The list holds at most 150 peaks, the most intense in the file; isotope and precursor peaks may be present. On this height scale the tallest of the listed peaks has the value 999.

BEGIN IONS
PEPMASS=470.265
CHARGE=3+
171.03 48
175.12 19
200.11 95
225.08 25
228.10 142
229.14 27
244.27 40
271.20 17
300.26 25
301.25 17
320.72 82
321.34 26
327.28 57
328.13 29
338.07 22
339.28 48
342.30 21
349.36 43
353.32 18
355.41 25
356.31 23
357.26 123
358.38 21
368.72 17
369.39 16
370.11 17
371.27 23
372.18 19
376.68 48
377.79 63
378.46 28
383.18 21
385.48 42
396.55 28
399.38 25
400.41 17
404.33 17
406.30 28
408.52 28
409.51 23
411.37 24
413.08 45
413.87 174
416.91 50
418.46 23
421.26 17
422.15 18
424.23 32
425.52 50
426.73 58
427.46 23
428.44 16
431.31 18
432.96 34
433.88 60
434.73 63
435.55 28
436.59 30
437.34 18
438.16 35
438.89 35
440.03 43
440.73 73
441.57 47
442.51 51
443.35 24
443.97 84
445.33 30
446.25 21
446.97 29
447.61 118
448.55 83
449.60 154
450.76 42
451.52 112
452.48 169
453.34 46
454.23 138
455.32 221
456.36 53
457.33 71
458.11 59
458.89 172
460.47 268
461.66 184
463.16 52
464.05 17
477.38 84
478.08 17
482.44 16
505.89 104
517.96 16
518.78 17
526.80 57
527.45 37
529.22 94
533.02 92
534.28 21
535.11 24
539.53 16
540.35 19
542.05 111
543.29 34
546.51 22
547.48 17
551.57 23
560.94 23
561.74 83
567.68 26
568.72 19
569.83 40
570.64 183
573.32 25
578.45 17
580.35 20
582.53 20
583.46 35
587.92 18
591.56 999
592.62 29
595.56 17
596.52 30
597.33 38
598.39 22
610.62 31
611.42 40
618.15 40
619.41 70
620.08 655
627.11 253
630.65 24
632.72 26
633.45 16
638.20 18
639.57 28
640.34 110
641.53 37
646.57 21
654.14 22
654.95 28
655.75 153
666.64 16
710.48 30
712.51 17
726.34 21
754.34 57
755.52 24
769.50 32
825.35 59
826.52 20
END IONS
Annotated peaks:
a2 200.11
b2 228.10
y6^2 320.72
b3 327.28
y3 357.26
y3+i 358.38
y4-H2O 454.23
y4-NH3 455.32
b9-H2O^2 460.47
y9^2 477.38
y10-H2O^2 533.02
y10^2 542.05
y11^2 591.56
y12^2 627.11
y6 640.34
y6+i 641.53
y7 754.34
y7+i 755.52
b7 769.50
Peptide call: [Carbamidomethyl]-VAVEAKNPADLPK - 0.80; alternatively none of these - 0.20

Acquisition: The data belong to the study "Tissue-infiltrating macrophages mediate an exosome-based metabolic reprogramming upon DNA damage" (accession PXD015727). The sample material stems from Mus musculus. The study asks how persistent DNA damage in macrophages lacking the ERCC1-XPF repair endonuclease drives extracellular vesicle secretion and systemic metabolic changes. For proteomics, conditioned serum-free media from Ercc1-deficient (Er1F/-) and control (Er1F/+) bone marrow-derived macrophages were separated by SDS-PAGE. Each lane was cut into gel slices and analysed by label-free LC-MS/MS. Conditions of this sample: run type: fraction series; material: bone marrow-derived macrophage conditioned medium; medium: serum-free medium; time: 24 hours culture; extract: SDS-PAGE gel slices, in-gel trypsin digest. Peptides were generated by digestion with trypsin. MS used: LTQ Orbitrap. Fragments were measured at unit resolution, so match them within 0.5 m/z.